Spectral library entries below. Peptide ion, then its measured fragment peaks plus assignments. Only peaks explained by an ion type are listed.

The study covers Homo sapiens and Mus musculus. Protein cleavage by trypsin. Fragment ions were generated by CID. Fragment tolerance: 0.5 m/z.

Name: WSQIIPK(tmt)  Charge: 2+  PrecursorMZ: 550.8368
402.2 4 b(3)
414.4 5 y(5)++
473.3 100 y(2)
474.2 4 y(2) M+1
487.2 3 a(4)
515.2 15 b(4)
586.4 19 y(3)
600.3 5 a(5)
610.3 9 b(5)-H2O
628.3 64 b(5)
629.2 4 b(5) M+1
699.4 5 y(4)
Estimated confidence: 0.98

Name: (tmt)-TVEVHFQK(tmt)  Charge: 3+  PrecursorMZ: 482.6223
376.3 16 y(1)
394.9 17 y(4)++
398.3 87 b(5)++
444.3 100 y(5)++
471.9 21 b(6)++
476.7 21 precursor-H2O+++
504.4 45 y(2)
505.3 4 y(2) M+1
535.8 20 b(7)++
559.2 77 b(3)
560.2 7 b(3) M+1
651.4 67 y(3)
658.4 48 b(4)
659.5 4 b(4) M+1
788.4 6 y(4)
795.6 10 b(5)
Estimated confidence: 0.99